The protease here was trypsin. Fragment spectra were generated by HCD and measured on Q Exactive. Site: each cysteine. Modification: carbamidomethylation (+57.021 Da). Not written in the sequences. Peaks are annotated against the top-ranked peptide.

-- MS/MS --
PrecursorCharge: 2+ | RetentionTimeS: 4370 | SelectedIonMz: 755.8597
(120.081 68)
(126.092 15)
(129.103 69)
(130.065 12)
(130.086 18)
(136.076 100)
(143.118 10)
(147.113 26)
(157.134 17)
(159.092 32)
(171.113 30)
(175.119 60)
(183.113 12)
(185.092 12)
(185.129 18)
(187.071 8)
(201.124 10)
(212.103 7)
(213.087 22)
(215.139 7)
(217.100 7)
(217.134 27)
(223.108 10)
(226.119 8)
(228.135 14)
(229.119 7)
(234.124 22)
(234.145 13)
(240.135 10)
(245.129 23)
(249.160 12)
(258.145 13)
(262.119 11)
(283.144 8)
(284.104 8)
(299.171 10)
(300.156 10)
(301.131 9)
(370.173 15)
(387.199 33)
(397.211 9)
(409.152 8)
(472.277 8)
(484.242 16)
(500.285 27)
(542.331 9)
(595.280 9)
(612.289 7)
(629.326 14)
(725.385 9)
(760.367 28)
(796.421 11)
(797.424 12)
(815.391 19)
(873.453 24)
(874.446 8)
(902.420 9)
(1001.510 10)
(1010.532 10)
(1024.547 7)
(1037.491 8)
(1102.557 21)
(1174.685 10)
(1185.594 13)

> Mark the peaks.
y(1) = 175.119 | y(3) = 387.199 | y(4) = 500.285 | y(5) = 629.326 | y(6) = 760.367 | y(7) = 873.453 | y(8) = 1001.510 | y(9) = 1102.557 | b(2) = 262.119 | b(3) = 409.152 | y(3)-NH3 = 370.173 | y(10)-CH4SO = 1185.594 | a(2) = 234.124 | Imm-F = 120.081

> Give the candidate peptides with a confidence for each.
{"NFM[+15.9949]TQLMELPDR": "very high"}

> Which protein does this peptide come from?
AMP-binding enzyme family protein (TDE_1742, Q73LX0), residues 215 to 226.

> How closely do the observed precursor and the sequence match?
With a calculated m/z of 755.8551, the error comes to +6.1 ppm.

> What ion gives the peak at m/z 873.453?
Assignment for m/z 873.453: y(7), i.e. the last 7 residues (LMELPDR), charge 1+.